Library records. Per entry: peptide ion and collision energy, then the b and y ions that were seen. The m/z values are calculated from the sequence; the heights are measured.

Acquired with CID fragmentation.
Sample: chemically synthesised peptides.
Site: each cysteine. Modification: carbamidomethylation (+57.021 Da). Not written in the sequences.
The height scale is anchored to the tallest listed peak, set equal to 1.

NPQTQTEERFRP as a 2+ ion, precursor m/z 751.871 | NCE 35
272.172 Th, 0.030 y2
340.162 Th, 0.040 b3
419.240 Th, 0.070 y3
441.209 Th, 0.030 b4
569.268 Th, 0.040 b5
575.341 Th, 0.180 y4
582.294 Th, 0.040 y9^2
616.289 Th, 0.030 b10^2
646.323 Th, 0.240 y10^2
670.315 Th, 0.030 b6
694.849 Th, 1.000 y11^2
704.384 Th, 0.450 y5
799.358 Th, 0.050 b7
928.401 Th, 0.070 b8
934.474 Th, 0.020 y7
1084.502 Th, 0.070 b9
1163.580 Th, 0.020 y9
1231.570 Th, 0.030 b10
1387.671 Th, 0.010 b11
1388.692 Th, 0.030 y11

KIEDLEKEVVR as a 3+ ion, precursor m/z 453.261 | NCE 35
175.119 Th, 0.083 y1
243.632 Th, 0.017 b4^2
274.187 Th, 0.050 y2
315.700 Th, 0.183 y5^2
371.229 Th, 0.050 b3
373.256 Th, 0.167 y3
380.222 Th, 0.050 y6^2
436.764 Th, 1.000 y7^2
486.256 Th, 0.183 b4
493.264 Th, 0.033 b8^2
494.277 Th, 0.133 y8^2
502.298 Th, 0.383 y4
542.798 Th, 0.017 b9^2
558.798 Th, 0.533 y9^2
592.332 Th, 0.017 b10^2
599.340 Th, 0.050 b5
615.340 Th, 0.850 y10^2
630.393 Th, 0.117 y5
728.383 Th, 0.117 b6
759.436 Th, 0.017 y6
856.477 Th, 0.017 b7

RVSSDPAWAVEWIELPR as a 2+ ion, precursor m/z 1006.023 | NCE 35
385.256 Th, 0.030 y3
430.241 Th, 0.010 b4
545.268 Th, 0.540 b5
813.462 Th, 0.080 y6
870.441 Th, 0.010 b15^2
899.437 Th, 0.020 b8
942.504 Th, 0.020 y7
970.474 Th, 0.030 b9
1041.573 Th, 0.010 y8
1069.542 Th, 0.020 b10
1112.610 Th, 0.020 y9
1198.585 Th, 0.070 b11
1298.689 Th, 0.010 y10
1466.779 Th, 1.000 y12
1626.791 Th, 0.060 b14
1739.875 Th, 0.030 b15
1854.938 Th, 0.010 y16

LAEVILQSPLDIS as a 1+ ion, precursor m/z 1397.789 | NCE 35
526.324 Th, 0.050 b5
544.298 Th, 0.020 y5
631.330 Th, 0.030 y6
639.408 Th, 0.060 b6
759.388 Th, 0.050 y7
767.466 Th, 0.180 b7
854.498 Th, 0.230 b8
872.472 Th, 0.050 y8
985.556 Th, 0.020 y9
1064.635 Th, 0.070 b10
1179.662 Th, 0.290 b11
1213.667 Th, 0.010 y11
1292.746 Th, 1.000 b12

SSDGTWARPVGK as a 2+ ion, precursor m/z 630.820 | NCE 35
204.134 Th, 0.070 y2
290.098 Th, 0.020 b3
303.203 Th, 0.030 y3
347.120 Th, 0.020 b4
400.255 Th, 0.260 y4
407.240 Th, 0.060 y7^2
431.196 Th, 0.020 b8^2
448.167 Th, 0.060 b5
457.764 Th, 0.060 y8^2
486.275 Th, 1.000 y9^2
529.257 Th, 0.030 b10^2
543.788 Th, 0.400 y10^2
556.357 Th, 0.290 y5
557.767 Th, 0.170 b11^2
587.304 Th, 0.170 y11^2
705.284 Th, 0.030 b7
813.473 Th, 0.520 y7
861.385 Th, 0.380 b8
914.521 Th, 0.060 y8
971.542 Th, 0.100 y9
1057.506 Th, 0.230 b10
1086.569 Th, 0.050 y10
1114.528 Th, 0.100 b11

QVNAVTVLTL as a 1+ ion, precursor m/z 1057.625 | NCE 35
342.177 Th, 0.010 b3
413.214 Th, 0.030 b4
512.283 Th, 0.150 b5
546.350 Th, 0.020 y5
613.330 Th, 0.140 b6
645.418 Th, 0.010 y6
712.399 Th, 0.530 b7
825.483 Th, 0.840 b8
830.498 Th, 0.020 y8
926.531 Th, 1.000 b9

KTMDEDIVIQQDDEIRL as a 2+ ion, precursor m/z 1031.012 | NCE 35
288.203 Th, 0.020 y2
361.190 Th, 0.020 b3
401.287 Th, 0.130 y3
476.217 Th, 0.190 b4
508.754 Th, 0.020 y8^2
523.265 Th, 0.020 b9^2
530.330 Th, 0.240 y4
587.295 Th, 0.070 b10^2
605.260 Th, 0.070 b5
614.830 Th, 0.020 y10^2
645.357 Th, 0.350 y5
651.324 Th, 0.010 b11^2
671.372 Th, 0.240 y11^2
720.287 Th, 0.300 b6
728.886 Th, 0.040 y12^2
760.384 Th, 0.180 y6
766.351 Th, 0.010 b13^2
830.872 Th, 0.020 b14^2
833.371 Th, 0.270 b7
850.921 Th, 0.010 y14^2
887.414 Th, 0.040 b15^2
888.442 Th, 0.320 y7
916.441 Th, 0.060 y15^2
932.439 Th, 0.460 b8
965.465 Th, 0.340 b16^2
966.965 Th, 0.080 y16^2
1016.501 Th, 0.570 y8
1045.523 Th, 0.270 b9
1129.585 Th, 1.000 y9
1173.582 Th, 0.140 b10
1228.653 Th, 0.730 y10
1301.641 Th, 0.070 b11
1341.737 Th, 0.470 y11
1416.667 Th, 0.180 b12
1456.764 Th, 0.180 y12
1531.694 Th, 0.140 b13
1585.807 Th, 0.290 y13
1660.737 Th, 0.070 b14
1700.834 Th, 0.050 y14
1773.821 Th, 0.050 b15
1831.874 Th, 0.060 y15
1932.922 Th, 0.040 y16

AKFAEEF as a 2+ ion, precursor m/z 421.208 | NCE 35
166.086 Th, 0.710 y1
200.139 Th, 0.560 b2
274.147 Th, 0.030 b5^2
295.129 Th, 0.170 y2
338.669 Th, 0.060 b6^2
347.208 Th, 0.120 b3
385.690 Th, 0.020 y6^2
495.209 Th, 0.060 y4
547.287 Th, 0.420 b5
642.277 Th, 1.000 y5
676.330 Th, 1.000 b6
770.372 Th, 0.030 y6

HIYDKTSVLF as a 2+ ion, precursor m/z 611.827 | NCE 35
251.150 Th, 0.290 b2
279.170 Th, 0.100 y2
329.171 Th, 0.020 b5^2
379.695 Th, 0.020 b6^2
414.214 Th, 0.050 b3
423.211 Th, 0.020 b7^2
465.271 Th, 0.040 y4
472.745 Th, 0.110 b8^2
486.755 Th, 0.010 y8^2
529.241 Th, 1.000 b4
543.297 Th, 0.030 y9^2
566.318 Th, 0.070 y5
657.336 Th, 0.060 b5
694.413 Th, 0.090 y6
758.383 Th, 0.060 b6
809.440 Th, 0.080 y7
845.415 Th, 0.030 b7
944.484 Th, 0.150 b8
972.504 Th, 0.700 y8
1057.568 Th, 0.060 b9
1085.588 Th, 0.090 y9

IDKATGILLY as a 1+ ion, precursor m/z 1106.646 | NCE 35
357.213 Th, 0.020 b3
428.250 Th, 0.030 b4
529.298 Th, 0.030 b5
586.320 Th, 0.070 b6
679.403 Th, 0.040 y6
699.404 Th, 0.330 b7
750.440 Th, 0.010 y7
812.488 Th, 0.420 b8
878.535 Th, 0.070 y8
925.572 Th, 1.000 b9

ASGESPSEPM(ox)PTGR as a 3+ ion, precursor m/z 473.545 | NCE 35
159.076 Th, 0.086 b2
175.119 Th, 0.200 y1
215.624 Th, 0.057 y4^2
216.098 Th, 0.057 b3
289.142 Th, 0.029 y5^2
337.668 Th, 1.000 y6^2
345.140 Th, 0.114 b4
402.189 Th, 0.143 y7^2
430.241 Th, 0.914 y4
432.173 Th, 0.286 b5
494.232 Th, 0.057 y9^2
529.225 Th, 0.171 b6
537.748 Th, 0.286 y10^2
577.276 Th, 0.057 y5
602.269 Th, 0.200 y11^2
616.257 Th, 0.086 b7
630.780 Th, 0.457 y12^2
674.329 Th, 0.171 y6
745.300 Th, 0.171 b8

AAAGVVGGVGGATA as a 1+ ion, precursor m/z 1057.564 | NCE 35
469.277 Th, 0.040 b6
475.251 Th, 0.010 y6
526.298 Th, 0.030 b7
532.273 Th, 0.050 y7
583.320 Th, 0.140 b8
589.294 Th, 0.270 y8
682.388 Th, 0.340 b9
688.362 Th, 0.170 y9
739.410 Th, 0.110 b10
787.431 Th, 0.030 y10
796.431 Th, 0.180 b11
844.452 Th, 0.100 y11
867.468 Th, 0.620 b12
915.489 Th, 0.150 y12
968.516 Th, 1.000 b13
986.527 Th, 0.030 y13

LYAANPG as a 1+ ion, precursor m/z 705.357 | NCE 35
277.155 Th, 0.030 b2
287.135 Th, 0.060 y3
348.192 Th, 0.040 b3
358.172 Th, 0.020 y4
419.229 Th, 0.030 b4
429.209 Th, 0.050 y5
533.272 Th, 1.000 b5
630.325 Th, 0.060 b6

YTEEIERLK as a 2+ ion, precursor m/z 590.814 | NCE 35
265.118 Th, 0.154 b2
394.161 Th, 0.154 b3
416.298 Th, 0.308 y3
458.759 Th, 0.385 y7^2
461.219 Th, 0.154 b7^2
509.282 Th, 1.000 y8^2
517.761 Th, 0.077 b8^2
523.203 Th, 0.231 b4
545.341 Th, 0.615 y4
658.425 Th, 0.461 y5
787.467 Th, 0.385 y6
916.510 Th, 0.461 y7
921.431 Th, 0.154 b7
1017.557 Th, 0.077 y8
1034.515 Th, 0.231 b8